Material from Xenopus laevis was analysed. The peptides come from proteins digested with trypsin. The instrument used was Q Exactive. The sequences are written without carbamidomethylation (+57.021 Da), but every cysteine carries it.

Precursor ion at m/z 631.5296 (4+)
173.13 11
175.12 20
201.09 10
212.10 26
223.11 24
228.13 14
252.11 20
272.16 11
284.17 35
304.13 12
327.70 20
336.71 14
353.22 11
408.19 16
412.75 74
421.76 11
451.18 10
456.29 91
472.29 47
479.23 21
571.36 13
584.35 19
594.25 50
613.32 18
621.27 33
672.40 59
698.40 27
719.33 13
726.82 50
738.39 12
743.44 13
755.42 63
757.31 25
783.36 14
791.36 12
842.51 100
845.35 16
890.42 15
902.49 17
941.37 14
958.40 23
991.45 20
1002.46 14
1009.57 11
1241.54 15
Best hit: YSAEPGHHQYAPNINSYDACTK
Conf.: 90%
Mods: only the fixed ones; Elemental formula: C109H155N31O37S; Theoretical neutral mass: 2522.0921 Da; Mass error: -1.1 ppm; Share of listed intensity explained: 27%; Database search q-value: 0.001; Precursor neutral mass: 2522.089 Da; Stretches of unproven order: Y1-E4, P5-A11, P12-N13, N15-S16, C20-K22
Marked peaks:
594.25,y5
726.82,b13 2+
621.27,b11 2+
757.31,y6
223.11,a2
958.40,y8
479.23,y4
408.19,y3
1241.54,b11
783.36,b14 2+
941.37,y8-NH3
304.13,b3-H2O
451.18,b4